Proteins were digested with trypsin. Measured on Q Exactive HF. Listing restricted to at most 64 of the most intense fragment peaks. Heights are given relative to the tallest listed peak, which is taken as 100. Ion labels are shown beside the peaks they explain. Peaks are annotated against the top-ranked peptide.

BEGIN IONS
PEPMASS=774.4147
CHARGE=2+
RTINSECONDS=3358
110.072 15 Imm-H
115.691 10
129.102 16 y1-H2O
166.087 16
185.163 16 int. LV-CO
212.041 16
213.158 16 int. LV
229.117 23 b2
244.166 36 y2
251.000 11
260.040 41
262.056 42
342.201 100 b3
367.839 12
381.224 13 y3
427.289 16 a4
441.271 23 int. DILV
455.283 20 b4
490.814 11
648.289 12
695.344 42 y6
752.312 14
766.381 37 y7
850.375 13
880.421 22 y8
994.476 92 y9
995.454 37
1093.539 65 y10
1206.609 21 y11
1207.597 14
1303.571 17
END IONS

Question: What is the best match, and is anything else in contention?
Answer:
1) LDILVNNAGEQHPK: 0.99

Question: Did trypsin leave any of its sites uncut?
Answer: No missed cleavages.

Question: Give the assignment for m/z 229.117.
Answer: Peak m/z 229.117 -> b2: the first 2 residues (LD), charge 1+.

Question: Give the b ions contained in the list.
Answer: b2, b3 and b4.